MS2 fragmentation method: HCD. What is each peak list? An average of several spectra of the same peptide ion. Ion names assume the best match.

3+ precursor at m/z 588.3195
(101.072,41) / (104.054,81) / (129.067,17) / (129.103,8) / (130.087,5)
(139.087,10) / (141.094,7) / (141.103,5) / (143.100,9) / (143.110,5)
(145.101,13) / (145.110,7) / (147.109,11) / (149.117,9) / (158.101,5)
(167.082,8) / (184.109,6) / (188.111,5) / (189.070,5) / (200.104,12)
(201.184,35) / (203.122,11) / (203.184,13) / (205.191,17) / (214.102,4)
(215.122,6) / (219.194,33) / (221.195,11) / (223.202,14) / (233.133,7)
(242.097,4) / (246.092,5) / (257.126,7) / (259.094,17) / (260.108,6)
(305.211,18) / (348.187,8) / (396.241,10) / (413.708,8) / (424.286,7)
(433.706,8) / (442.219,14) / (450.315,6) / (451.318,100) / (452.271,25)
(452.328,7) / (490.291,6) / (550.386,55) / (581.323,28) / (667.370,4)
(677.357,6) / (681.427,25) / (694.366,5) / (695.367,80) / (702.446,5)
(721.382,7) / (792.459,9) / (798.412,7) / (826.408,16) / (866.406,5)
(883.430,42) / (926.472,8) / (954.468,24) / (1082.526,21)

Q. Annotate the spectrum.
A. 451.32 = y(1), 104.05 = imm M, 695.37 = b(3), 550.39 = y(2), 883.43 = b(5), 101.07 = imm Q, 581.32 = b(2), 681.43 = y(3), 954.47 = b(6), 1082.53 = b(7), 305.21 = whole tag, 129.07 = int GA, 826.41 = b(4), 200.10 = int AQ, 792.46 = y(4)-17, 926.47 = a(6), 452.33 = y(1) isotope, 798.41 = a(4), 424.29 = a(1), 257.13 = int GAQ, 677.36 = b(3)-18, 260.11 = int QM, 189.07 = int MG, 866.41 = b(5)-17, 246.09 = int NM, 667.37 = a(3)

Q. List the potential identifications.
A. (+304.21)-FENMGAQMVK(+304.21) [very high, 99%]

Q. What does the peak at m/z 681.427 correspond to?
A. The peak at m/z 681.427 is assigned to y(3), which represents the last 3 residues (MVK), charge 1+.

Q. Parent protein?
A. Chaperonin GroEL (groEL, P0A6F5), residues 66 to 75.